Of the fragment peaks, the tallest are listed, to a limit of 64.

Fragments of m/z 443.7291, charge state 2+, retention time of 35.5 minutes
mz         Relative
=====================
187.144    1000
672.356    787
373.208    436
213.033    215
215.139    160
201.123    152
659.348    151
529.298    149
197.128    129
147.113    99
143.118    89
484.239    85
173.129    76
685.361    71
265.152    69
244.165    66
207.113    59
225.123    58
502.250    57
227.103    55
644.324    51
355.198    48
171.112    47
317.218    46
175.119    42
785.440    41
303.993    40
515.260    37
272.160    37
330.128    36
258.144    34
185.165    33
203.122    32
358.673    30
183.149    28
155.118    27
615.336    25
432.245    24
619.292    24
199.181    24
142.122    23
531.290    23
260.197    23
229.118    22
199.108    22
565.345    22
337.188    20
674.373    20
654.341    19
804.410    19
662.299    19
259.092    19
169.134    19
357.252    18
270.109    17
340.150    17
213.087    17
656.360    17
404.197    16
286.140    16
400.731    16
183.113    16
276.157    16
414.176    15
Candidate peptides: {"ELDPDGLK": 0.90}
PTMs: none; Theoretical neutral mass: 885.4444 Da; Intensity explained: 14%; Observed mass: 885.444 Da; Order taken from the database: E1-L2
Ions assigned: y(1) = 147.113, a(2) = 215.139, b(2)-H2O = 225.123, y(2) = 260.197, y(5)^2 = 265.152, y(3) = 317.218, b(3)-H2O = 340.150, y(4) = 432.245, y(5) = 529.298, y(6) = 644.324

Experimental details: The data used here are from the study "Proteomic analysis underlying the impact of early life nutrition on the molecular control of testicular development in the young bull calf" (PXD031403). In terms of species, the sample is from Bos taurus. Experimental condition: material: testes parenchyma. The proteins were cleaved with trypsin. The spectra come from Q Exactive, and fragmentation was by HCD.